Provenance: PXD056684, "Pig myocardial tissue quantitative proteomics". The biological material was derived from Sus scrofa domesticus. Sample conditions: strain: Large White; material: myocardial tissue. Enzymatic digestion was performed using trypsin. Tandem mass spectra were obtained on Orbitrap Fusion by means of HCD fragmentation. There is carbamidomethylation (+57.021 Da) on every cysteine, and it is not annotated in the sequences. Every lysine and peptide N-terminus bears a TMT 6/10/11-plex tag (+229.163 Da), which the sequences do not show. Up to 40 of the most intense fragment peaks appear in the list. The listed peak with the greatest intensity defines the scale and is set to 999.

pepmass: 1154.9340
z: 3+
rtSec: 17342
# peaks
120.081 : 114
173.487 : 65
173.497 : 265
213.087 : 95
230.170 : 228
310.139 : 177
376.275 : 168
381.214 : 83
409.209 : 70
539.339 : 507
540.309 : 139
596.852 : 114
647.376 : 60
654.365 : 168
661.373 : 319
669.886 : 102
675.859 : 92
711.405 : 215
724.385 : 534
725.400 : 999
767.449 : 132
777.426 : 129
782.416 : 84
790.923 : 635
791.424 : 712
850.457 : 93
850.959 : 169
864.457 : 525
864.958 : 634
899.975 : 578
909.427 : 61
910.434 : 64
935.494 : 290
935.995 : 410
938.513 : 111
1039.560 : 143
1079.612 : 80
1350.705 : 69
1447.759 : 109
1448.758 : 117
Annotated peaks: none
Top hit: no peptide assigned